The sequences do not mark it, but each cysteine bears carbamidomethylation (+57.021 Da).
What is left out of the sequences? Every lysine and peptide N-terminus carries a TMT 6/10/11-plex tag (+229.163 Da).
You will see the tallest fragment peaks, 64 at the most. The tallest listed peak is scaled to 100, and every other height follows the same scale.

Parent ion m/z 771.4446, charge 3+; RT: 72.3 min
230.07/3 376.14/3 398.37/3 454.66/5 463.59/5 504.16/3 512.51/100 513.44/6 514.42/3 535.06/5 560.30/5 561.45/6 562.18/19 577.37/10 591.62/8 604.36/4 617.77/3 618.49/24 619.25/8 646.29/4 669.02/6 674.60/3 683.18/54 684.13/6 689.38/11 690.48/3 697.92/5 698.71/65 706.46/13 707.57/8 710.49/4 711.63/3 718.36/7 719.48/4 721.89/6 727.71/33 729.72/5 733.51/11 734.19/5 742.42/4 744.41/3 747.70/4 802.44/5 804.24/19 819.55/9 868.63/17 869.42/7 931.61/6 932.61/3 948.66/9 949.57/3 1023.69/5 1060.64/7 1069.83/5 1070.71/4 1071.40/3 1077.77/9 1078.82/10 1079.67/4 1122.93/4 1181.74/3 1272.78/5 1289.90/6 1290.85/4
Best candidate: GARPLALDVLEELEKSN (confidence 99%)
Mods: only the fixed ones
Explained intensity: 68%
Protein: Uncharacterized protein (PECAL_5P06320, A0A8J2SYA2)
Residues: 296-312
Species: Pelagomonas calceolata
Order not shown by the fragments: G1-A6, L7-D8
Peak labels: 577.37 (y3) | 706.46 (y4) | 819.55 (y5) | 948.66 (y6) | 1077.77 (y7) | 1289.90 (y9) | 398.37 (b6²⁺) | 1023.69 (b8) | 512.51 (b8²⁺) | 562.18 (b9²⁺) | 618.49 (b10²⁺) | 683.18 (b11²⁺) | 747.70 (b12²⁺) | 804.24 (b13²⁺) | 868.63 (b14²⁺) | 698.71 (b15³⁺) | 727.71 (b16³⁺) | 689.38 (y4-NH3) | 1060.64 (y7-NH3) | 1272.78 (y9-NH3) | 690.48 (y4-NH3 M+1) | 949.57 (y6 M+1) | 1290.85 (y9 M+1)

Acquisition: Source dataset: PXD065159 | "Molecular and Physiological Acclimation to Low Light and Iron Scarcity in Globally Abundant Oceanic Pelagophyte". This one is from Pelagomonas calceolata. Cell pellets lysed, proteins reduced, alkylated, trypsin digested, C18 desalted, TMT10plex labelled with pooled reference channels, five sets fractionated by high-pH C18 and analysed on an LTQ Orbitrap Velos. Sample details: strain: CCMP1756; material: cells; medium: Aquil synthetic seawater; mixed conditions: iron replete, deplete and resupply at high and low light, day and night, plus pooled reference; fraction: 10. The protease here was trypsin. Fragment spectra were generated by CID and measured on LTQ Orbitrap Velos. Fragment m/z values are accurate only to about 0.5.